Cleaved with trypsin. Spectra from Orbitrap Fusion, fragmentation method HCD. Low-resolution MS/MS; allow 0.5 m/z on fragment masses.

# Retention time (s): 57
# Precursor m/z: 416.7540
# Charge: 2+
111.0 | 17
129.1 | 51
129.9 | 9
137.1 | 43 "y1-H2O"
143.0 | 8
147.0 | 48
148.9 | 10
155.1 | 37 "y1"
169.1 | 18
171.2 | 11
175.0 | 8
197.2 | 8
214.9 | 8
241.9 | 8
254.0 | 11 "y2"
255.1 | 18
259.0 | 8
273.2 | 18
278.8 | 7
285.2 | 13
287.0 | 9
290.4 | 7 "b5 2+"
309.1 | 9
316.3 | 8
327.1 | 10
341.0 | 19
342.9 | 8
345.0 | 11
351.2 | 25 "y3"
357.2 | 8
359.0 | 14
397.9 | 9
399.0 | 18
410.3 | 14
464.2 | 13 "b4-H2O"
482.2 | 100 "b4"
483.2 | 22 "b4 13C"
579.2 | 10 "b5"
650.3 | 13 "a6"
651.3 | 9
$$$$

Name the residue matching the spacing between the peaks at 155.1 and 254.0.
For a gap of 98.9, the match is valine (V), with residue mass 99.1.

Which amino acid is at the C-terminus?
That is lysine (K).

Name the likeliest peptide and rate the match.
1. R(+10.01)TVDPVK(+8.01): 90%

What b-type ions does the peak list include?
b4 and b5.

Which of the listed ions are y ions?
y1, y2 and y3.

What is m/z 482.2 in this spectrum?
The peak at m/z 482.2 is assigned to b4, which represents the first 4 residues (RTVD), charge 1+.

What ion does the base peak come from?
Assignment for m/z 482.2: b4, i.e. the first 4 residues (RTVD), charge 1+.